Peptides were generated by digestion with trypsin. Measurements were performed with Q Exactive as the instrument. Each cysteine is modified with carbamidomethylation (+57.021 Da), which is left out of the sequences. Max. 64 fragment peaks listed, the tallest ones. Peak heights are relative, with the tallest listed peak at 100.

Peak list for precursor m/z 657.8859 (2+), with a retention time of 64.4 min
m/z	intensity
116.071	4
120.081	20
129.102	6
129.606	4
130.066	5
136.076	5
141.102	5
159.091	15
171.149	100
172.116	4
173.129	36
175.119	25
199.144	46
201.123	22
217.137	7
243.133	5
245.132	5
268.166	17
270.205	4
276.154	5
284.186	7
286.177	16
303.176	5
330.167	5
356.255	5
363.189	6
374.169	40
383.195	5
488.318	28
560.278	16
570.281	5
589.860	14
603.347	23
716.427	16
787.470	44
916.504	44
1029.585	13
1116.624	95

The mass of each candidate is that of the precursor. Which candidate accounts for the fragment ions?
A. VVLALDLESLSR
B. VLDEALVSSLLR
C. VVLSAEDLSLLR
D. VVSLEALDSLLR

D, i.e. VVSLEALDSLLR.

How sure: 0.99
Fragment annotation: a2+ = 171.15; int SL-CO = 173.13; y1+ = 175.12; b2+ = 199.14; int SL = 201.12; int LE = 243.13; b3-H2O+ = 268.17; b3+ = 286.18; int SLE = 330.17; y4+ = 488.32; y5+ = 603.35; y6+ = 716.43; y7+ = 787.47; y8+ = 916.50; y9+ = 1029.59; y10+ = 1116.62